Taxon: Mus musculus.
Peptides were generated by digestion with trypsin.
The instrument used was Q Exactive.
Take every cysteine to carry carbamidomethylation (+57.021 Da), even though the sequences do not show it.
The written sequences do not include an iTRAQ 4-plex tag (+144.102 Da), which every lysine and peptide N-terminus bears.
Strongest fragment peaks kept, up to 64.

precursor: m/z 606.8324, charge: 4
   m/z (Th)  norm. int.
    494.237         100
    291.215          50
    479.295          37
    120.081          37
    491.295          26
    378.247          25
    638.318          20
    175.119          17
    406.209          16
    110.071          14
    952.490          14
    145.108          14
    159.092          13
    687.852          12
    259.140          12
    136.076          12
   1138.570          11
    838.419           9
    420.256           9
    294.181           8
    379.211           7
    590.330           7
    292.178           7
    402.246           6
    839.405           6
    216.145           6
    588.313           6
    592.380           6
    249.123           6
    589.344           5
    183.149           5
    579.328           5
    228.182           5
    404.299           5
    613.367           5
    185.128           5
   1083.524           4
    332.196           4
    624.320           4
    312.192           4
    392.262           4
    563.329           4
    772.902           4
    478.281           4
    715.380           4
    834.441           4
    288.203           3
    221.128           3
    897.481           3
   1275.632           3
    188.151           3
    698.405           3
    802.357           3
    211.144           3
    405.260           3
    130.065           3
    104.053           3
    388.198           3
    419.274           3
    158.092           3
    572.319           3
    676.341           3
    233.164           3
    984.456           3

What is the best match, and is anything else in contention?
FPETGYLWHVPLTFITSK
Certainty: 99%

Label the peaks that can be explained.
291.215: y1, 378.247: y2, 479.295: y3, 592.380: y4, 292.178: b1, 676.341: b5, 839.405: b6, 952.490: b7, 1138.570: b8, 1275.632: b9, 638.318: b9^2+, 687.852: b10^2+, 834.441: b13-H2O^2+, 183.149: internal PL-CO, 211.144: internal PL, 221.128: internal TF-CO, 249.123: internal TF, 294.181: internal PLT-H2O, 312.192: internal PLT, 110.071: Imm-H, 120.081: Imm-F, 136.076: Imm-Y, 159.092: Imm-W, 145.108: cleaved tag

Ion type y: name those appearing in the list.
y1, y2, y3 and y4.

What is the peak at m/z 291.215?
Peak m/z 291.215 -> y1: the last residue (K), charge 1+.

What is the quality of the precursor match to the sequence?
m/z (calc) = 606.8356; error = -5.3 ppm.